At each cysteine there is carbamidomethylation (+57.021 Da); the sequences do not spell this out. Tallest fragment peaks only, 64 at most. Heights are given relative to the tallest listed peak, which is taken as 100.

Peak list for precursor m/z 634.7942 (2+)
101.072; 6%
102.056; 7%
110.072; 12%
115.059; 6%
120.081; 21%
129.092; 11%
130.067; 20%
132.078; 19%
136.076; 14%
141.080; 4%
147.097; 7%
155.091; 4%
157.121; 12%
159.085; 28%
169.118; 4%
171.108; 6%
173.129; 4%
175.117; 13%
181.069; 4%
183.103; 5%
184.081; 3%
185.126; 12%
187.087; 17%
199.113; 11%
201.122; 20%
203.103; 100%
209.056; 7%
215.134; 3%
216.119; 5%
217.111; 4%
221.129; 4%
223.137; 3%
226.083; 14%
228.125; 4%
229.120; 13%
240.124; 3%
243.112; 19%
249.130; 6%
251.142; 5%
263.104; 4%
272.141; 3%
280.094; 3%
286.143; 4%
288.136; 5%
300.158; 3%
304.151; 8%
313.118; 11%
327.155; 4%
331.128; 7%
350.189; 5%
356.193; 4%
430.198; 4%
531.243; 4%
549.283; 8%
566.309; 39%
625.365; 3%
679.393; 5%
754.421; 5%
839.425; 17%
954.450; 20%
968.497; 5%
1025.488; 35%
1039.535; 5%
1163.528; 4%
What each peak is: 203.103 [y2] | 304.151 [y3] | 331.128 [b4] | 430.198 [b5] | 531.243 [b6] | 1163.528 [b11] | 286.143 [y3-H2O] | 313.118 [b4-H2O] | 120.081 [immonium F]
First choice: DASGVTFTWTPS
Estimated confidence: 90%
Alternatives: none found
PTMs: none
Elemental formula: C57H81N13O20
Calculated monoisotopic mass: 1267.5721 Da
Share of listed intensity explained: 24%
Backbone bonds with an ion: 6 of 11
From protein: Immunoglobulin heavy constant alpha 1 (IGHA1, P01876)
Residues: 154-165
Observed mass: 1267.574 Da
Specificity: one end was not made by the enzyme
Residues the ladder does not order: D1-G4, F7-W9
Probably mixed in: NQADCIPFFR (2+, m/z 634.30): 175.117 [y1] | 566.309 [y4] | 679.393 [y5] | 839.425 [y6] | 954.450 [y7] | 1025.488 [y8]

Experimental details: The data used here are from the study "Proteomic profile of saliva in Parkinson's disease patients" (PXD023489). Organism(s): Homo sapiens. Recorded for this sample: material: saliva. The peptides come from proteins digested with trypsin. The peptides were measured on Q Exactive.